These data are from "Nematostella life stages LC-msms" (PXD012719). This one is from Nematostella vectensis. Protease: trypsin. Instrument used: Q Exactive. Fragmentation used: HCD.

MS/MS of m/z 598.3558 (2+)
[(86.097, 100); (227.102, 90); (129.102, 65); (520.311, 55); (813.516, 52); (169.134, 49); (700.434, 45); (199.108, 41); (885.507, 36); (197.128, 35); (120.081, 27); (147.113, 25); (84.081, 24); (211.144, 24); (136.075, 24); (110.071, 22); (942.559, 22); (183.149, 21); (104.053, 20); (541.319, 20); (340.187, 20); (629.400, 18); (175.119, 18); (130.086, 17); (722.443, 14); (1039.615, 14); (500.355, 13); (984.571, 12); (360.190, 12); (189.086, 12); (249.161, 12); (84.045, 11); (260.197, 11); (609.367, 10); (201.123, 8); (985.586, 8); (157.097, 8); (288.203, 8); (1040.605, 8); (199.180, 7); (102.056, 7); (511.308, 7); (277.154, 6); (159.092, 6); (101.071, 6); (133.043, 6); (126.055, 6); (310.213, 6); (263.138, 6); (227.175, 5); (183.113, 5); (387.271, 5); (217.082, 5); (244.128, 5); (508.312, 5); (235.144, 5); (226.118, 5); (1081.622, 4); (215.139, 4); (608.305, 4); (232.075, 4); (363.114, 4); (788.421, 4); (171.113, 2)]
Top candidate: GVPEIAELVLR 99%
Precursor error: -0.1 ppm | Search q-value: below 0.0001 | Measured neutral mass: 1194.697 Da
What each peak is: 175.119 y(1), 288.203 y(2), 387.271 y(3), 500.355 y(4), 629.400 y(5), 700.434 y(6), 813.516 y(7), 942.559 y(8), 1039.615 y(9), 520.311 y(9)^2+, 157.097 b(2), 511.308 y(9)-H2O^2+, 129.102 a(2), 340.187 int PEI, 84.045 imm E-H2O, 86.097 imm L/I, 102.056 imm E